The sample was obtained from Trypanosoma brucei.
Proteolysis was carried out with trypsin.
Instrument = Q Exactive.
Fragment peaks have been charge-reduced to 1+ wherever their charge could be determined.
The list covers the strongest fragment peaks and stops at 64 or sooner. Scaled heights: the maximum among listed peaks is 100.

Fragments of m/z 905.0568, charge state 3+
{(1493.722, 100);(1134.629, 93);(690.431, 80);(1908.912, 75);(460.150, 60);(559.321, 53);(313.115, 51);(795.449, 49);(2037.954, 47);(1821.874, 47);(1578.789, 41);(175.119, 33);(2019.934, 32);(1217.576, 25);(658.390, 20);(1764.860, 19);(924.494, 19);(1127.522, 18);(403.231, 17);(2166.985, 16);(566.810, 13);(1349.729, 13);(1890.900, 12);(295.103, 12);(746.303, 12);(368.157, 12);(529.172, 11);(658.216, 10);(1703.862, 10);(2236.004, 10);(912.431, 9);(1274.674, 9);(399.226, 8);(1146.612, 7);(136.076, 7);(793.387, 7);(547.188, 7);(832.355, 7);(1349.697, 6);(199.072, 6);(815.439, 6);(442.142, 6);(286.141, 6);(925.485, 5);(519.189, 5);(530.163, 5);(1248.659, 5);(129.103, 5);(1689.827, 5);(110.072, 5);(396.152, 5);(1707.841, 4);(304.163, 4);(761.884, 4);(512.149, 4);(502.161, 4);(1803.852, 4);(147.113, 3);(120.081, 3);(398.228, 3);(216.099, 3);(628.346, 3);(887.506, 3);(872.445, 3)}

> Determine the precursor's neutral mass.
Result 2712.149 Da; calc: (m/z − 1.00728) × 3.

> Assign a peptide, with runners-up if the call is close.
(pyro)-QSNM(ox)SEESGGEGGDTNPLEHVGVVER
Confidence: 0.99

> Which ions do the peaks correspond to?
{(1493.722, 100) [?];(1134.629, 93) [y10];(690.431, 80) [?];(1908.912, 75) [y19];(460.150, 60) [b4];(559.321, 53) [y5];(313.115, 51) [b3];(795.449, 49) [y7];(2037.954, 47) [y20];(1821.874, 47) [y18];(1578.789, 41) [y15];(175.119, 33) [y1];(2019.934, 32) [y20-H2O];(1217.576, 25) [?];(658.390, 20) [y6];(1764.860, 19) [y17];(924.494, 19) [y8];(1127.522, 18) [y22^2+];(403.231, 17) [y3];(2166.985, 16) [y21];(566.810, 13) [?];(1349.729, 13) [y12];(1890.900, 12) [y19-H2O];(295.103, 12) [b3-H2O];(746.303, 12) [?];(368.157, 12) [?];(529.172, 11) [b5-H2O];(658.216, 10) [b6-H2O];(1703.862, 10) [?];(2236.004, 10) [y22-H2O];(912.431, 9) [?];(1274.674, 9) [?];(399.226, 8) [?];(1146.612, 7) [?];(136.076, 7) [?];(793.387, 7) [?];(547.188, 7) [b5];(832.355, 7) [?];(1349.697, 6) [?];(199.072, 6) [b2];(815.439, 6) [?];(442.142, 6) [b4-H2O];(286.141, 6) [?];(925.485, 5) [?];(519.189, 5) [a5];(530.163, 5) [?];(1248.659, 5) [?];(129.103, 5) [?];(1689.827, 5) [y16-H2O];(110.072, 5) [Imm-H];(396.152, 5) [b4-CH4SO];(1707.841, 4) [y16];(304.163, 4) [y2];(761.884, 4) [?];(512.149, 4) [?];(502.161, 4) [?];(1803.852, 4) [?];(147.113, 3) [?];(120.081, 3) [?];(398.228, 3) [y7^2+];(216.099, 3) [internal TN];(628.346, 3) [?];(887.506, 3) [?];(872.445, 3) [?]}

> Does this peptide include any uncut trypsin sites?
Count: 0.